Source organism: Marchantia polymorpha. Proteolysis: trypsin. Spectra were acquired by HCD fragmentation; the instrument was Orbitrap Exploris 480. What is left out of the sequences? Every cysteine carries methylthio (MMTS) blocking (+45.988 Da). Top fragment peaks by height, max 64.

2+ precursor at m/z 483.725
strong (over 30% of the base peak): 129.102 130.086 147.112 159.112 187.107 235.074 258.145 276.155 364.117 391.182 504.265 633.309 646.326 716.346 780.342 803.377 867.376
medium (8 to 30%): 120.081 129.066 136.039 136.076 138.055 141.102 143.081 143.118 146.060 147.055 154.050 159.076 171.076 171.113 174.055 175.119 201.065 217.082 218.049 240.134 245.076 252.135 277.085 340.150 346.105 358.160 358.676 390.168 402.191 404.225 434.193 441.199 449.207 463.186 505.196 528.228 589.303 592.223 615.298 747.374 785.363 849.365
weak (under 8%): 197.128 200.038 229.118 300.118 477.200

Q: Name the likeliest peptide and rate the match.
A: VSM(ox)EIDEK, 0.99

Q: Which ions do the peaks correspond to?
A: 147.112 (y(1)), 276.155 (y(2)), 391.182 (y(3)), 504.265 (y(4)), 633.309 (y(5)), 780.342 (y(6)), 867.376 (y(7)), 434.193 (y(7)++), 187.107 (b(2)), 463.186 (b(4)), 129.102 (y(1)-H2O), 130.086 (y(1)-NH3), 258.145 (y(2)-H2O), 615.298 (y(5)-H2O), 716.346 (y(6)-CH4SO), 803.377 (y(7)-CH4SO), 849.365 (y(7)-H2O), 402.191 (y(7)-CH4SO++), 159.112 (a(2)), 217.082 (internal DE-CO), 229.118 (internal ID), 235.074 (internal SM(ox)), 245.076 (internal DE), 277.085 (internal M(ox)E), 340.150 (internal EID-H2O), 346.105 (internal SM(ox)E-H2O), 358.160 (internal EID), 364.117 (internal SM(ox)E), 390.168 (internal M(ox)EI), 477.200 (internal SM(ox)EI), 505.196 (internal M(ox)EID)

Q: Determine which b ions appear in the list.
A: b2 and b4.

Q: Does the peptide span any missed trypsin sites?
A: No, none.